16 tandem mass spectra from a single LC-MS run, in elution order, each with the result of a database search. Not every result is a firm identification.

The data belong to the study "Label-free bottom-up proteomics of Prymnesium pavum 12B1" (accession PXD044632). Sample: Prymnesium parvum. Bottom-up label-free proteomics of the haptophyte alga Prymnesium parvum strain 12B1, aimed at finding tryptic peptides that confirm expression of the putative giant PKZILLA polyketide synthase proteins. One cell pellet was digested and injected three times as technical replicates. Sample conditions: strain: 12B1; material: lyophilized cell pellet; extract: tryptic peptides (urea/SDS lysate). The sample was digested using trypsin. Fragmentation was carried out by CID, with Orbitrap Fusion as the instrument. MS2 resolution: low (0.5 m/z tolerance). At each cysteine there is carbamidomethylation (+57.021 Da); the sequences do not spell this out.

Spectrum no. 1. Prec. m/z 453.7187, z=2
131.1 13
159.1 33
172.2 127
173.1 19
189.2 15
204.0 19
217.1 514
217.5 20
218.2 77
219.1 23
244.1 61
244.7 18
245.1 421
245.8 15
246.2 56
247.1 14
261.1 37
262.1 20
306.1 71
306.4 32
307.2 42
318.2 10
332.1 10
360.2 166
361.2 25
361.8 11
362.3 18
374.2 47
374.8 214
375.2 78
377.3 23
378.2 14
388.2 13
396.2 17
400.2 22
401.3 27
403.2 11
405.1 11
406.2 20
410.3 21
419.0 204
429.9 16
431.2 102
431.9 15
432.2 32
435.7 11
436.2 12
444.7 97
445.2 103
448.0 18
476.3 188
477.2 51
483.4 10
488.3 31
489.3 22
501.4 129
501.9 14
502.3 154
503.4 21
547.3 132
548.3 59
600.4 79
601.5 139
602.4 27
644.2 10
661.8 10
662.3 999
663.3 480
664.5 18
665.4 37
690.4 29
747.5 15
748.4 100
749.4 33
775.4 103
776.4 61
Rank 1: MLDAGGGTGK
How sure: 99%
Lower-ranked matches: none in contention
Calculated mass: 905.4277 Da | Bonds covered: 5 of 9 | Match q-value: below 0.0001 | Precursor neutral mass: 905.423 Da
Annotation: 476.3 y6 | 547.3 y7 | 662.3 y8 | 775.4 y9 | 245.1 b2 | 360.2 b3 | 431.2 b4 | 488.3 b5 | 401.3 y5-H2O | 217.1 a2 | 444.7 precursor-H2O(2+) | 361.2 b3 13C | 477.2 y6 13C | 548.3 y7 13C | 663.3 y8 13C | 776.4 y9 13C

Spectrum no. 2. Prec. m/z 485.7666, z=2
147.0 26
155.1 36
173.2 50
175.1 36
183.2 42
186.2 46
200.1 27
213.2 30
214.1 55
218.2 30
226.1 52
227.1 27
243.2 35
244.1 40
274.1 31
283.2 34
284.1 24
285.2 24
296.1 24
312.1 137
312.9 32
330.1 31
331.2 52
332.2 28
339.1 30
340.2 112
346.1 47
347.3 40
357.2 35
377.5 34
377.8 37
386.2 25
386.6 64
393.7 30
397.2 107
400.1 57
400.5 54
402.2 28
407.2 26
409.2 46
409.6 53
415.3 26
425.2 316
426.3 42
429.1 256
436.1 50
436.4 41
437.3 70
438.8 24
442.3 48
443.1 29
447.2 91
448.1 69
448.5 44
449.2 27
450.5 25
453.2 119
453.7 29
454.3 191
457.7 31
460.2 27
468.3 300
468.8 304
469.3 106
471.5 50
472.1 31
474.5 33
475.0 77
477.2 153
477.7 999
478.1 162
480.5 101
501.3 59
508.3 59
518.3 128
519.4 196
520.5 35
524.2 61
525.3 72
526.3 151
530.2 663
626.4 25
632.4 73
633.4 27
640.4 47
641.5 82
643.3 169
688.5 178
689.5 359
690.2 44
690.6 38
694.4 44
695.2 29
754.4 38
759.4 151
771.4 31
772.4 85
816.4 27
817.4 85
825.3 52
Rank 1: GPQGLATGAAK
How sure: 90%
Lower-ranked matches: none in contention
Calculated mass: 969.5243 Da | Bonds covered: 7 of 10 | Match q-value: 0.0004 | Precursor neutral mass: 969.519 Da
Annotation: 218.2 y2 | 346.1 y4 | 447.2 y5 | 518.3 y6 | 688.5 y8 | 816.4 y9 | 155.1 b2 | 283.2 b3 | 340.2 b4 | 453.2 b5 | 312.1 a4 | 477.7 precursor-NH3(2+)

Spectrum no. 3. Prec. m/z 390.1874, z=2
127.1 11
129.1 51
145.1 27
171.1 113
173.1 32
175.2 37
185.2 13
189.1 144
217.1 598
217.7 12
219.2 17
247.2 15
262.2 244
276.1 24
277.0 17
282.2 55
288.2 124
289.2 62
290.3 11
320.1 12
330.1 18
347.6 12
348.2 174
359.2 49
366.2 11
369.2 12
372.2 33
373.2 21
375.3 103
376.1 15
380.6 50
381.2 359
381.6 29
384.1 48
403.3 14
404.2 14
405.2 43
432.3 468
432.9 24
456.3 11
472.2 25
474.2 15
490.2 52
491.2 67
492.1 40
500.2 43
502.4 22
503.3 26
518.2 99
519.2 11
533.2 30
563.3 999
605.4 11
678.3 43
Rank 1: TDMGISR
How sure: 99%
Lower-ranked matches: none in contention
Calculated mass: 778.3643 Da | Bonds covered: 6 of 6 | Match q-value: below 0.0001 | Precursor neutral mass: 778.360 Da
Annotation: 175.2 y1 | 262.2 y2 | 375.3 y3 | 432.3 y4 | 563.3 y5 | 282.2 y5(2+) | 678.3 y6 | 217.1 b2 | 348.2 b3 | 405.2 b4 | 518.2 b5 | 500.2 b5-H2O | 189.1 a2 | 490.2 a5 | 381.2 precursor-H2O(2+) | 376.1 y3 13C | 519.2 b5 13C

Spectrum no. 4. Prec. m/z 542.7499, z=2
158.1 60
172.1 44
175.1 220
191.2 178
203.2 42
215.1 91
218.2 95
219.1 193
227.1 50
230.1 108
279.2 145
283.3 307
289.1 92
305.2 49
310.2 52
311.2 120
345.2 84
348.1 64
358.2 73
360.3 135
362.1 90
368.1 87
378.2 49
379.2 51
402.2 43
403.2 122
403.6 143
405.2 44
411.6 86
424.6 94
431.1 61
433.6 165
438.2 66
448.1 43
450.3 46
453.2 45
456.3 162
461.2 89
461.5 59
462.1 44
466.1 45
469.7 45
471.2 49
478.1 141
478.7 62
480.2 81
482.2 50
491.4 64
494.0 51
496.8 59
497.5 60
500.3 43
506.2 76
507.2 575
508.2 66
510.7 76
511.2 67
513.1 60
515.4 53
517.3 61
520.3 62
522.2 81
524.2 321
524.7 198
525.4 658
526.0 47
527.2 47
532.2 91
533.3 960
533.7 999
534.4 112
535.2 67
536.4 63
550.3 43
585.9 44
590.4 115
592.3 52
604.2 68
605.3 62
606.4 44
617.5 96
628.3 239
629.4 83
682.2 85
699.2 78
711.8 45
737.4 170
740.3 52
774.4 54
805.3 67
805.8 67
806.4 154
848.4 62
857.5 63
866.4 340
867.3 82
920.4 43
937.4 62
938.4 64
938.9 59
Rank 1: AFEM[Oxidation]ETAAAK
How sure: 99%
Lower-ranked matches: none in contention
Calculated mass: 1083.4907 Da | Bonds covered: 9 of 9 | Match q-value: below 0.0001 | Precursor neutral mass: 1083.485 Da
Annotation: 218.2 y2 | 289.1 y3 | 360.3 y4 | 461.2 y5 | 590.4 y6 | 737.4 y7 | 866.4 y8 | 433.6 y8(2+) | 507.2 y9(2+) | 219.1 b2 | 348.1 b3 | 938.4 b9 | 848.4 y8-H2O | 920.4 b9-H2O | 191.2 a2 | 533.7 precursor-H2O(2+)

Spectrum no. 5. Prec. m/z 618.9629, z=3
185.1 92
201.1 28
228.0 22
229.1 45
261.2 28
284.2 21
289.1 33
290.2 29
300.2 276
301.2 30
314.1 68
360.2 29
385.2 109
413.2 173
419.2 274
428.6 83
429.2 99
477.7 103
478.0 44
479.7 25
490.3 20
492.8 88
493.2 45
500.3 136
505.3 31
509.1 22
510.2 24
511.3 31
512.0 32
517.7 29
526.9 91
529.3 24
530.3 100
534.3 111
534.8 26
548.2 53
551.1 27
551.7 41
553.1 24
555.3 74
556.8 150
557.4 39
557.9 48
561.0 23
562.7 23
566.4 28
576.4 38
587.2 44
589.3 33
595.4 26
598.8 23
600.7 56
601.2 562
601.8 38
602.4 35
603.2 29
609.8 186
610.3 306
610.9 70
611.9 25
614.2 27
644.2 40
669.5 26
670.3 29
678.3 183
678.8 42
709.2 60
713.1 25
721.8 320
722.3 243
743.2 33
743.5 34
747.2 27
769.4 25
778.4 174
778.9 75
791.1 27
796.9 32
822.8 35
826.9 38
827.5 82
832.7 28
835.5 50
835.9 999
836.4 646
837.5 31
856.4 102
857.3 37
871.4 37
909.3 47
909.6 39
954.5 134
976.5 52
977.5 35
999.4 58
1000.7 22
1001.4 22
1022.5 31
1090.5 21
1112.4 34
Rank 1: AIDLSQDQKPDNPEER
How sure: 99%
Lower-ranked matches: none in contention
Calculated mass: 1853.8755 Da | Bonds covered: 8 of 15 | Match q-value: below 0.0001 | Precursor neutral mass: 1853.867 Da
Annotation: 530.3 y4 | 856.4 y7 | 429.2 y7(2+) | 492.8 y8(2+) | 556.8 y9(2+) | 678.3 y11(2+) | 721.8 y12(2+) | 778.4 y13(2+) | 835.9 y14(2+) | 185.1 b2 | 300.2 b3 | 413.2 b4 | 871.4 b8 | 999.4 b9 | 610.3 b6-H2O | 385.2 a4 | 500.3 b5 or b9(2+) | 857.3 y7 13C

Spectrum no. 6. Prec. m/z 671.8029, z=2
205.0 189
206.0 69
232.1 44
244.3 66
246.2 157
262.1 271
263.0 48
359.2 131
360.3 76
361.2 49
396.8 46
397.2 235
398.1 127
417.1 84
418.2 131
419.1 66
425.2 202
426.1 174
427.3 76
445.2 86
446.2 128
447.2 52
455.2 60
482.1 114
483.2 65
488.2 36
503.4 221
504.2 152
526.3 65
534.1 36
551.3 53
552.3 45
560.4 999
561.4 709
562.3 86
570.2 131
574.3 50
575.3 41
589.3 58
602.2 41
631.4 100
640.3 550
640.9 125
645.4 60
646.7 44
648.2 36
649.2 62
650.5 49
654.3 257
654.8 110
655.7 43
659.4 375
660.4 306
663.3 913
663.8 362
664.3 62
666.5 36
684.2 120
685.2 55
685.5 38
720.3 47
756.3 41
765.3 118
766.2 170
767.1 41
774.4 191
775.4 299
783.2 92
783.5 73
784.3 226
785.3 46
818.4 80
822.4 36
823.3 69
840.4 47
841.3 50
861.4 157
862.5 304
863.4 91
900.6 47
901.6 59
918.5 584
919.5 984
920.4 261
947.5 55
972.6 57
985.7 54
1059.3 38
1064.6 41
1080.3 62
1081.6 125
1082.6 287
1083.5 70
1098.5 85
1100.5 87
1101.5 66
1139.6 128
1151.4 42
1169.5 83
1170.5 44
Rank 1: M[Oxidation]GGYGSDVGGSIAR
How sure: 99%
Lower-ranked matches: none in contention
Calculated mass: 1341.5983 Da | Bonds covered: 11 of 13 | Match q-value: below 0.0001 | Precursor neutral mass: 1341.591 Da
Annotation: 246.2 y2 | 359.2 y3 | 446.2 y4 | 503.4 y5 | 560.4 y6 | 659.4 y7 | 774.4 y8 | 861.4 y9 | 918.5 y10 | 1081.6 y11 | 205.0 b2 | 262.1 b3 | 425.2 b4 | 482.1 b5 | 684.2 b7 | 840.4 b9 | 900.6 y10-H2O | 901.6 y10-NH3 | 551.3 b6-H2O | 765.3 b8-H2O | 822.4 b9-H2O | 397.2 a4 | 447.2 y4 13C | 685.2 b7 13C

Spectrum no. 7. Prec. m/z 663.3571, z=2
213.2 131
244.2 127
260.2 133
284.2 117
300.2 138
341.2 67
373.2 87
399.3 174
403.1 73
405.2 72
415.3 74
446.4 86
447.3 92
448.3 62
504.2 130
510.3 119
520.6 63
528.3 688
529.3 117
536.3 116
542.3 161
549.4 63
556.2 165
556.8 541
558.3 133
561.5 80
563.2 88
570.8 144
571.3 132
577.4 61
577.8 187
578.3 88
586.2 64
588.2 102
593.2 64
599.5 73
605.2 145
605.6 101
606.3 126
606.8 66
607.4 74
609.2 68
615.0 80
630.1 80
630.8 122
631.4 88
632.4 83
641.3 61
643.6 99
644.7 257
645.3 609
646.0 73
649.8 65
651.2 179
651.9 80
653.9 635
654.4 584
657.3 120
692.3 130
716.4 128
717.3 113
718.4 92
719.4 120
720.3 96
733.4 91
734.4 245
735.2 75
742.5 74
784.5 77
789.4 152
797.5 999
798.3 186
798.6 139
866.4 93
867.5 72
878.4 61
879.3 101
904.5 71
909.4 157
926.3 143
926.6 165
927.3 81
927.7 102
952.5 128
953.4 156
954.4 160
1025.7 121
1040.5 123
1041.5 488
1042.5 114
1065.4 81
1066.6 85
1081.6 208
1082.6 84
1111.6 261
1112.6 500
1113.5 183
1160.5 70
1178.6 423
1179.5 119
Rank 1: M[Oxidation]LWVDKHRPK
How sure: 75%
Lower-ranked matches: GIEVEPAASGGLPK via the M+1 peak - 15%
Another sequence also explains some of the peaks.
Precursor neutral mass: 1324.700 Da
Annotation (top candidate): 244.2 y2 | 1178.6 y9 | 447.3 b3 | 789.4 b6 | 926.6 b7 | 528.3 b4-H2O | 1065.4 y8 or b8-NH3 | 653.9 precursor-H2O(2+) | 529.3 b4-H2O 13C

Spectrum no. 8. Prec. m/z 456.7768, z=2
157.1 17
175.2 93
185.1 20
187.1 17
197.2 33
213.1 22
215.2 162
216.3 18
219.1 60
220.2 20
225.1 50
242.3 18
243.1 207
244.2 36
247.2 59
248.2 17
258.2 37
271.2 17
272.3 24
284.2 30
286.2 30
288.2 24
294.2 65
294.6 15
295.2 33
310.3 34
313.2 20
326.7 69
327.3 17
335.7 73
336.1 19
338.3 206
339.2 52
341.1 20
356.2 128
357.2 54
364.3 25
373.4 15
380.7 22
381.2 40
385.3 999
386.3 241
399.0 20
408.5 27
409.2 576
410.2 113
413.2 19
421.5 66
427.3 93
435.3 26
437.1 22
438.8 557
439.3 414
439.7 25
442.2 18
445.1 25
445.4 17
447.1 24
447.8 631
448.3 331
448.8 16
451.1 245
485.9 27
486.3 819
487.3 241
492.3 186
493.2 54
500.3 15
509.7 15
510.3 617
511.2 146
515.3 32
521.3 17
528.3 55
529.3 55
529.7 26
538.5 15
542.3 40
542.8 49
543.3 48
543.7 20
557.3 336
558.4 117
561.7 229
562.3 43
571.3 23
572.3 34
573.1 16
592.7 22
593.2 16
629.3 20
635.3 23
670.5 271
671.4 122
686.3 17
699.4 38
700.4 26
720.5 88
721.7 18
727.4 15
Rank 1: ELLATPLR
How sure: 99%
Lower-ranked matches: none in contention
Calculated mass: 911.5440 Da | Bonds covered: 6 of 7 | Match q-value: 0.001 | Precursor neutral mass: 911.539 Da
Annotation: 175.2 y1 | 288.2 y2 | 385.3 y3 | 486.3 y4 | 557.3 y5 | 670.5 y6 | 243.1 b2 | 356.2 b3 | 427.3 b4 | 528.3 b5 | 225.1 b2-H2O | 338.3 b3-H2O | 409.2 b4-H2O | 510.3 b5-H2O | 720.5 b7-H2O | 215.2 a2 | 447.8 precursor-H2O(2+) | 386.3 y3 13C | 410.2 b4-H2O 13C | 487.3 y4 13C | 511.2 b5-H2O 13C | 558.4 y5 13C | 671.4 y6 13C

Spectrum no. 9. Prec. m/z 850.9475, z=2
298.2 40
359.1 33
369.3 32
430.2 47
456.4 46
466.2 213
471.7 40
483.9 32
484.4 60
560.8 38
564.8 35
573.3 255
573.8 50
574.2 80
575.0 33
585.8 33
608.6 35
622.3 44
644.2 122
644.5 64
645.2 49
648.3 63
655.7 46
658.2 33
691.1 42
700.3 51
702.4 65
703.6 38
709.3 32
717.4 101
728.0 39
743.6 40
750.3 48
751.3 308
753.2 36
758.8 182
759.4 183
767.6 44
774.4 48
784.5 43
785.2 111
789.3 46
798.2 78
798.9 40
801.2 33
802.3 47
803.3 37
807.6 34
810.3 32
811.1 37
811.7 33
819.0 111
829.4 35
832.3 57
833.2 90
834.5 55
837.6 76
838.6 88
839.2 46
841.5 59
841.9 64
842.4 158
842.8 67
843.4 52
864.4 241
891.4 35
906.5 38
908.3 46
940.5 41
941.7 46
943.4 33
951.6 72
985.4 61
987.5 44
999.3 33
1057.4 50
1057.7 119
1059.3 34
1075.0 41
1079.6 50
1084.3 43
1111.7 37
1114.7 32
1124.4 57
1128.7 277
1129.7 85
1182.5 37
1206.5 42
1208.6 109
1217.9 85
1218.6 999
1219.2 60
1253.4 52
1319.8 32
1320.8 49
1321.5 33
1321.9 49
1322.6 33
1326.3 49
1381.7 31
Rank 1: LAPVLQQSGYAPAETR
How sure: 99%
Lower-ranked matches: none in contention
Calculated mass: 1699.8893 Da | Bonds covered: 8 of 15 | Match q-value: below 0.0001 | Precursor neutral mass: 1699.880 Da
Annotation: 573.3 y5 | 644.2 y6 | 807.6 y7 | 864.4 y8 | 951.6 y9 | 1079.6 y10 | 1320.8 y12 | 759.4 y14(2+) | 837.6 b8 | 1057.7 b10 | 1128.7 b11 | 1111.7 b11-NH3 | 1208.6 b12-NH3 | 466.2 a5 | 842.4 precursor-H2O(2+) | 1129.7 b11 13C

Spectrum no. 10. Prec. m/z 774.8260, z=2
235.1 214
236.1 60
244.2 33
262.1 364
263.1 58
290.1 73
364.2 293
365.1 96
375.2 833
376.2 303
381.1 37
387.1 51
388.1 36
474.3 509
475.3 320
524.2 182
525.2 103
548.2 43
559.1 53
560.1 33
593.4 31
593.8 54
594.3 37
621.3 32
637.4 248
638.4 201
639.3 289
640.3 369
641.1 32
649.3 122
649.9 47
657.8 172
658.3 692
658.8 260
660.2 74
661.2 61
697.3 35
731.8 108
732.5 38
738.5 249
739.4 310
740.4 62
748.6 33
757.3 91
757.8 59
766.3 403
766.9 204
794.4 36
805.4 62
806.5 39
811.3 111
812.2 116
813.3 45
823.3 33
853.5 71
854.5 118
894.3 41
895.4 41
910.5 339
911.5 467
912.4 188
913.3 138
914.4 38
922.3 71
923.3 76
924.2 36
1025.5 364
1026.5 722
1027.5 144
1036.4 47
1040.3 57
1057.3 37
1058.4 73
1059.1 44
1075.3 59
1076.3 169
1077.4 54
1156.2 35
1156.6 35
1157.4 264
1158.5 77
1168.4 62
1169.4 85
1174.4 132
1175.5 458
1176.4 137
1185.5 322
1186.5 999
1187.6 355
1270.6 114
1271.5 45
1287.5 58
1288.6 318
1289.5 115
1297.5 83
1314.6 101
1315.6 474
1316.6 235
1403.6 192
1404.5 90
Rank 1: SFECDGDTYVLDK
How sure: 99%
Lower-ranked matches: none in contention
Calculated mass: 1547.6450 Da | Bonds covered: 10 of 12 | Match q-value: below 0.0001 | Precursor neutral mass: 1547.637 Da
Annotation: 262.1 y2 | 375.2 y3 | 474.3 y4 | 637.4 y5 | 738.5 y6 | 853.5 y7 | 910.5 y8 | 1025.5 y9 | 1185.5 y10 | 593.4 y10(2+) | 1314.6 y11 | 657.8 y11(2+) | 235.1 b2 | 364.2 b3 | 524.2 b4 | 639.3 b5 | 811.3 b7 | 1075.3 b9 | 1174.4 b10 | 1287.5 b11 | 244.2 y2-H2O | 1168.4 y10-NH3 | 1297.5 y11-NH3 | 621.3 b5-H2O | 894.3 b8-H2O | 365.1 b3 13C | 376.2 y3 13C

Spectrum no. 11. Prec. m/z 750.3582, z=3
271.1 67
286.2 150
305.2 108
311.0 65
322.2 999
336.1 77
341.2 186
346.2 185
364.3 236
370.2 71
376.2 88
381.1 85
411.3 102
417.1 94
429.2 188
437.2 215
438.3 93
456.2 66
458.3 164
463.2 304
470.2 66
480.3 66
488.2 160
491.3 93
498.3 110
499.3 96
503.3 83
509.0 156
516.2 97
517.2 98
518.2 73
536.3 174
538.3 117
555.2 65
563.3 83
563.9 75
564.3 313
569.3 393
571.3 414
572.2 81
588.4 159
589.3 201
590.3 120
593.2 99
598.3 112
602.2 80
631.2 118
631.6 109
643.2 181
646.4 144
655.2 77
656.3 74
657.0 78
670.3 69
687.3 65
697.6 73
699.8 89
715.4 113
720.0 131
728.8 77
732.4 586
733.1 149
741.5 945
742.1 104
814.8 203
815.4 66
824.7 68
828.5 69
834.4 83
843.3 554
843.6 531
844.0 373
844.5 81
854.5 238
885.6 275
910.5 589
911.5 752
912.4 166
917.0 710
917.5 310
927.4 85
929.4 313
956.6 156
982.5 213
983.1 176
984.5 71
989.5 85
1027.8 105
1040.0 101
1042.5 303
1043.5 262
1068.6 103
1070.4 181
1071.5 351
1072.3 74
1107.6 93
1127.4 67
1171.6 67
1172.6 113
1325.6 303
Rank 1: LGDMFGETSSVEATHVAPTATK
How sure: 99%
Lower-ranked matches: none in contention
Calculated mass: 2248.0682 Da | Bonds covered: 12 of 21 | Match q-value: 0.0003 | Precursor neutral mass: 2248.053 Da
Annotation: 517.2 y5 | 588.4 y6 | 687.3 y7 | 824.7 y8 | 463.2 y9(2+) | 699.8 y14(2+) | 814.8 y16(2+) | 843.3 y17(2+) | 917.0 y18(2+) | 982.5 y19(2+) | 1040.0 y20(2+) | 1068.6 y21(2+) | 286.2 b3 | 417.1 b4 | 564.3 b5 | 670.3 y7-NH3

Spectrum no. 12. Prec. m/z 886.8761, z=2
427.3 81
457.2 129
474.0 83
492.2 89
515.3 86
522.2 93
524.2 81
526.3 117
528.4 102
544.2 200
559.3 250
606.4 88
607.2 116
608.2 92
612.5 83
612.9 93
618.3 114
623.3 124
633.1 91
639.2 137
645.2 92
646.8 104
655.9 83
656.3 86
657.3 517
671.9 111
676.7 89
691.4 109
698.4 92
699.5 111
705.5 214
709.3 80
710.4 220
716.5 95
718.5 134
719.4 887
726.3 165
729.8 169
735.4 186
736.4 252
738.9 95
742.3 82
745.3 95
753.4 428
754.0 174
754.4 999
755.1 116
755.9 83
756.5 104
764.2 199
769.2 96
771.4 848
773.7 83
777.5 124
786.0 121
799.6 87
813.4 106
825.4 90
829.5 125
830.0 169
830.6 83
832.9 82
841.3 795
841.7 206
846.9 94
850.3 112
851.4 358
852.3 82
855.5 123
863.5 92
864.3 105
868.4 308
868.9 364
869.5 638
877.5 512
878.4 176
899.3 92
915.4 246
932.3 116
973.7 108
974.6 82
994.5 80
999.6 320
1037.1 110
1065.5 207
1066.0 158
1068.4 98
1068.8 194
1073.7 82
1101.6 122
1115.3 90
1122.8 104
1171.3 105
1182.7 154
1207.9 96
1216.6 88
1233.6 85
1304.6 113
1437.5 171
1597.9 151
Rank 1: GYDPASNGGISFDDAMR
How sure: 90%
Lower-ranked matches: none in contention
Calculated mass: 1771.7472 Da | Bonds covered: 7 of 16 | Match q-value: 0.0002 | Precursor neutral mass: 1771.738 Da
Annotation: 492.2 y4 | 607.2 y5 | 754.4 y6 | 841.3 y7 | 1182.7 y11 | 719.4 y14(2+) | 705.5 b7 | 736.4 y6-H2O | 745.3 b8-NH3 | 877.5 precursor-H2O(2+)

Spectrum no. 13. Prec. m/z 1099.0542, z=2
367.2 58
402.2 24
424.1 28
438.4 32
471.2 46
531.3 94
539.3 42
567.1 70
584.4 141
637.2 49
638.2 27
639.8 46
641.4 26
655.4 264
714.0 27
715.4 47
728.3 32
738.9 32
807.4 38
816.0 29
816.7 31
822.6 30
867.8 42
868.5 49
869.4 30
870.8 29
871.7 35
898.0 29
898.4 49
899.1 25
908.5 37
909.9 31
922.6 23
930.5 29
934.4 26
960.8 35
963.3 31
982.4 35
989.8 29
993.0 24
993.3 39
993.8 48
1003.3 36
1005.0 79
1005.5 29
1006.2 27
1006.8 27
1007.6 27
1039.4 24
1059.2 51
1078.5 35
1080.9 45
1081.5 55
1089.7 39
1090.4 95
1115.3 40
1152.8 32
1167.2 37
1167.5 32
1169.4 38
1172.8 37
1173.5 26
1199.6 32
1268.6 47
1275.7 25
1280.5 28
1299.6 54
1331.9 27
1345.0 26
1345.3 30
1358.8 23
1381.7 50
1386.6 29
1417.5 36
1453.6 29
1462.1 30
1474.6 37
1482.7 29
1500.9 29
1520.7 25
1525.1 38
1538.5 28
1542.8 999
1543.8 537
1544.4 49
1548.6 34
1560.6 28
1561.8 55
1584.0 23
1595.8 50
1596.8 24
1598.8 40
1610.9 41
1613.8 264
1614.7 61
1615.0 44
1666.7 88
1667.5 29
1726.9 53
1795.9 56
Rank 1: AAEQALAPSGENELTLAELNR
How sure: 99%
Lower-ranked matches: none in contention
Calculated mass: 2196.1022 Da | Bonds covered: 9 of 20 | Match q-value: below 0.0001 | Precursor neutral mass: 2196.094 Da
Annotation: 402.2 y3 | 531.3 y4 | 715.4 y6 | 1358.8 y12 | 1542.8 y14 | 1613.8 y15 | 1726.9 y16 | 471.2 b5 | 584.4 b6 | 655.4 b7 | 1268.6 b13 | 1381.7 b14 | 1482.7 b15 | 1666.7 b17 | 1795.9 b18 | 637.2 b7-H2O | 868.5 a10 | 1090.4 precursor-H2O(2+) | 638.2 b7-H2O 13C | 1543.8 y14 13C | 1614.7 y15 13C

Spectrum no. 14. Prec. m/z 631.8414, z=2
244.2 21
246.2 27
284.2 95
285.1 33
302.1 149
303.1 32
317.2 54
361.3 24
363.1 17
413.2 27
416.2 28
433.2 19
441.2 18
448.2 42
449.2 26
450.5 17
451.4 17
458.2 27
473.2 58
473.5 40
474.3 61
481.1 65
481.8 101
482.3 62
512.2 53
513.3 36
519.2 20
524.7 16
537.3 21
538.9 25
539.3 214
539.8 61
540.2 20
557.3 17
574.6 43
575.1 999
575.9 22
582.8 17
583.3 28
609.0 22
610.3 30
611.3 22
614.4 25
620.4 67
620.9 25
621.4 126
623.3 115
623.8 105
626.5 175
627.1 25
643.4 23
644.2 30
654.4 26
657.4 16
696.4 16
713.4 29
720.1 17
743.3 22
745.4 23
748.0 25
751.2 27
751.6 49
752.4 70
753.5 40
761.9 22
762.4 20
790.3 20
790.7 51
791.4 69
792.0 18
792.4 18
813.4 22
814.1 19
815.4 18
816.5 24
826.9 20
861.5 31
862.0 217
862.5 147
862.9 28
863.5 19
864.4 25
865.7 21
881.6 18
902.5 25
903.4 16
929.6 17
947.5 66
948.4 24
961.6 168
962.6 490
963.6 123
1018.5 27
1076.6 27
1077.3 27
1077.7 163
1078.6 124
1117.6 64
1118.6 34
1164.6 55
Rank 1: VSDPIMFGVAVK
How sure: 90%
Lower-ranked matches: none in contention
Calculated mass: 1261.6740 Da | Bonds covered: 8 of 11 | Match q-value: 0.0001 | Precursor neutral mass: 1261.668 Da
Annotation: 246.2 y2 | 317.2 y3 | 416.2 y4 | 473.2 y5 | 620.4 y6 | 751.6 y7 | 961.6 y9 | 481.8 y9(2+) | 1076.6 y10 | 302.1 b3 | 512.2 b5 | 643.4 b6 | 284.2 b3-H2O | 623.8 precursor-NH3(2+)

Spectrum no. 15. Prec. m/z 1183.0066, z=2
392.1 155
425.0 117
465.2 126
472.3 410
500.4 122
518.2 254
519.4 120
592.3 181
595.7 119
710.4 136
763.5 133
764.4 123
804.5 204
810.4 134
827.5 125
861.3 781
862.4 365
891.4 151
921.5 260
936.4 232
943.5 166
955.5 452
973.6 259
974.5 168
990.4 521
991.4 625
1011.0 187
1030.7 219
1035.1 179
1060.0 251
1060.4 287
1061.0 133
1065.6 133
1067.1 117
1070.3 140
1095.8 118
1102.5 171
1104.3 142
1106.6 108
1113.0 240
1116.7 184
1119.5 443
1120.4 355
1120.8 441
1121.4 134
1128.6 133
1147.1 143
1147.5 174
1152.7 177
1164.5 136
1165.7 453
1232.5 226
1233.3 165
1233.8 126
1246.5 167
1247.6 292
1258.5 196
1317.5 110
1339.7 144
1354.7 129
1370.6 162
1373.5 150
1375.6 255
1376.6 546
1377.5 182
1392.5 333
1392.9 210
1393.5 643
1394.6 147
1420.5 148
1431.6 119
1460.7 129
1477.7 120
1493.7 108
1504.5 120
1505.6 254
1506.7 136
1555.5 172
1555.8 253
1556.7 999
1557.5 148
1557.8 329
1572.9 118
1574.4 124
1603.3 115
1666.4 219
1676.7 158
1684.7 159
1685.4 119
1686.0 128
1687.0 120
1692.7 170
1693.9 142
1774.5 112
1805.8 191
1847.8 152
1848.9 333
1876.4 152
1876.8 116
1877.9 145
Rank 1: VFVGDYEYCLEEGNEAEDVK
How sure: 99%
Lower-ranked matches: none in contention
Calculated mass: 2364.0104 Da | Bonds covered: 9 of 19 | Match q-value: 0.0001 | Precursor neutral mass: 2363.999 Da
Annotation: 861.3 y8 | 990.4 y9 | 1119.5 y10 | 1232.5 y11 | 1392.5 y12 | 1555.8 y13 | 1684.7 y14 | 1847.8 y15 | 1060.0 y18(2+) | 518.2 b5 | 810.4 b7 | 1246.5 b10 | 1375.6 b11 | 1504.5 b12 | 1102.5 y10-NH3 | 955.5 b8-H2O | 862.4 y8 13C | 1120.4 y10 13C | 1233.3 y11 13C

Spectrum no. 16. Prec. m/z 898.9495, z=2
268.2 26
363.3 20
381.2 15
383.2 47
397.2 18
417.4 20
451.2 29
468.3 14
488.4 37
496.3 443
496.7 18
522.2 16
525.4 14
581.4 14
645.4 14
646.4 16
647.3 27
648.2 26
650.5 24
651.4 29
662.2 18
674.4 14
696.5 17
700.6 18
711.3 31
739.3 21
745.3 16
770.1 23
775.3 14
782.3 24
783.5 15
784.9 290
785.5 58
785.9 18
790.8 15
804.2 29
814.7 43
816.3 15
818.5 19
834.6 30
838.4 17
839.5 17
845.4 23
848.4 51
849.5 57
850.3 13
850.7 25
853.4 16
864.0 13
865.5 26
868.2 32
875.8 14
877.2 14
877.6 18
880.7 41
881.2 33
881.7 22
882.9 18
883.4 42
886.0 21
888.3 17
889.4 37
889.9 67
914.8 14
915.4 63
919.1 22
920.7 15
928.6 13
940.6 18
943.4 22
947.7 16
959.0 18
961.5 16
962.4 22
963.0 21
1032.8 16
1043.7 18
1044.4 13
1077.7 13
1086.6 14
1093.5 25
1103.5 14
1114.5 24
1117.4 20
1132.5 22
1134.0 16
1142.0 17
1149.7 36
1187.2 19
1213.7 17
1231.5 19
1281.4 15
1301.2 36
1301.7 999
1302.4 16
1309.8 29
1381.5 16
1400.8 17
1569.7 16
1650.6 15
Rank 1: LDPAVPEQMAAWAQAAK
How sure: 99%
Lower-ranked matches: none in contention
Calculated mass: 1795.8927 Da | Bonds covered: 4 of 16 | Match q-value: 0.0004 | Precursor neutral mass: 1795.884 Da
Annotation: 417.4 y4 | 488.4 y5 | 1301.7 y12 | 651.4 y12(2+) | 784.9 y15(2+) | 496.3 b5 | 1309.8 b12 | 889.9 precursor-H2O(2+)